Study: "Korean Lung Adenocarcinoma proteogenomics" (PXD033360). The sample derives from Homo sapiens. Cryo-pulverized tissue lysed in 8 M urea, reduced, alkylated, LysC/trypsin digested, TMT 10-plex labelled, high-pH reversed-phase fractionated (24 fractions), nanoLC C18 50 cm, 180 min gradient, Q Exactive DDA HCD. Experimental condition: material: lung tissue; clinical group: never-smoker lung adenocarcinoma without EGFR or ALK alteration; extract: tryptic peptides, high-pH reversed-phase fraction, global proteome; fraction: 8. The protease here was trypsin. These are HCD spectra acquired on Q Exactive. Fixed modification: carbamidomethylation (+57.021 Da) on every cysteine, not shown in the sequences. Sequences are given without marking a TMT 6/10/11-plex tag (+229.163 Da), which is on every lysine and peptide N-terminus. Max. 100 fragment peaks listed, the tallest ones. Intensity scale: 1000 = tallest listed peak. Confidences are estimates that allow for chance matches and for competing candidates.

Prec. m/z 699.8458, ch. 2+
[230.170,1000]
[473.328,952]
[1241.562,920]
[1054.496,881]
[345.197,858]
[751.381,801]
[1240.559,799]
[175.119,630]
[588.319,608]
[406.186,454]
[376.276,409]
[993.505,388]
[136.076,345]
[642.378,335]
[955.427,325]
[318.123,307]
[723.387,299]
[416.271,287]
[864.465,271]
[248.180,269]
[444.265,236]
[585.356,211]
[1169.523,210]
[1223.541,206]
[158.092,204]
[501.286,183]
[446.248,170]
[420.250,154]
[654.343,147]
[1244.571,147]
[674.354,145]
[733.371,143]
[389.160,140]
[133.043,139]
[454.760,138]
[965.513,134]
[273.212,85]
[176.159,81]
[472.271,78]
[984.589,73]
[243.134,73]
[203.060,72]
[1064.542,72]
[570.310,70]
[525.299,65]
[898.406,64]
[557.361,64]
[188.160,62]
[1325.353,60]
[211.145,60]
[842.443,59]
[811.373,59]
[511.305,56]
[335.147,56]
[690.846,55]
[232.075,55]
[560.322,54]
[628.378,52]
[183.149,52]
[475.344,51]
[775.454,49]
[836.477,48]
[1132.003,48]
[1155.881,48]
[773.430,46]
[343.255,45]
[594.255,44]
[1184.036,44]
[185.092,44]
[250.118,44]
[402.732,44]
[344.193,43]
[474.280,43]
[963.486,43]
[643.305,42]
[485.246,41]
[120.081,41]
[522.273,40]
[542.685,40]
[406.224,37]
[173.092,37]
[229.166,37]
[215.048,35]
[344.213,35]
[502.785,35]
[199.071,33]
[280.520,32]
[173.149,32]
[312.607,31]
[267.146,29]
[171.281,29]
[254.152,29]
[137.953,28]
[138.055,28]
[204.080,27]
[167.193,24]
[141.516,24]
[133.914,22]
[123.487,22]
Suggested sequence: DVGSYLEACR 99%
Mods: only the fixed ones
Elemental formula: C56[13C]4H96N15[15N]O20S
Mass error: -3.0 ppm
Share of listed intensity explained: 55%
Bonds covered: 9 of 9
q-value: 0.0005
Protein: Mucin-5AC (MUC5AC, P98088)
Protein positions: 283-292
Termini: one end was not made by the enzyme
Peaks accounted for: immonium C(cam) = 133.043; immonium Y = 136.076; y1-NH3 = 158.092; y1 = 175.119; int(AC-CO) = 204.080; whole tag = 230.170; int(AC) = 232.075; int(LE) = 243.134; y2-NH3 = 318.123; y2 = 335.147; b1 = 345.197; y3-NH3 = 389.160; y3 = 406.186; a2 = 416.271; b2 = 444.265; b3 = 501.286; a4 = 560.322; b4-H2O = 570.310; b4 = 588.319; prec-H2O^2 = 690.846; a5 = 723.387; b5-H2O = 733.371; b5 = 751.381; y6 = 811.373; b6 = 864.465; y7 = 898.406; y8 = 955.427; a7 = 965.513; b7 = 993.505; y9 = 1054.496; b8 = 1064.542